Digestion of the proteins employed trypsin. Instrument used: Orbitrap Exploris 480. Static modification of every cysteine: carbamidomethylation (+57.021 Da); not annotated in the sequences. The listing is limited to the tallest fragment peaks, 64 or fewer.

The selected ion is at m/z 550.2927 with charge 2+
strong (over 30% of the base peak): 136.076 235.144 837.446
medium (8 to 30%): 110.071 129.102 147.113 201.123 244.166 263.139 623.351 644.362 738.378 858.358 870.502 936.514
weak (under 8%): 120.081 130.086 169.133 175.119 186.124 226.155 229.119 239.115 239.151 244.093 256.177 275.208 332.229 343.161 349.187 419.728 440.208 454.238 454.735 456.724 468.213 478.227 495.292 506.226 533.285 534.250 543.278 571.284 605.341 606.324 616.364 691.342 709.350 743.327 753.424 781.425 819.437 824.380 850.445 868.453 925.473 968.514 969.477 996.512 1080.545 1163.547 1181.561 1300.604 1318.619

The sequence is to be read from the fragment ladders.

A neutral mass of 1098.571 Da follows from the precursor at m/z 550.2927 with charge 2+.

y series (read from the C-terminus; start 19.018, water plus a proton):
y1 147.113: +128.095 = K
y2 275.208: +128.095 = K
y3 332.229: +57.021 = G
y4 495.292: +163.063 = Y
y5 623.351: +128.059 = Q
y6 738.378: +115.027 = D
y7 837.446: +99.068 = V
y8 936.514: +99.068 = V
MH+ exceeds the last y ion by 163.06, corresponding to Y

Matched to YVVDQYGKK, 1098.571 Da calc.

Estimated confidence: high, 99%
Marked peaks: y1-H2O 129.102, y1-NH3 130.086, Y immonium 136.076, y1 147.113, int. GK 186.124, a2 235.144, int. DQ 244.093, b2 263.139, y2 275.208, y3 332.229, int. VDQ 343.161, int. YGK 349.187, y4 495.292, int. VDQY 506.226, y5-NH3 606.324, y5 623.351, y6 738.378, y7-H2O 819.437, y7 837.446, y8 936.514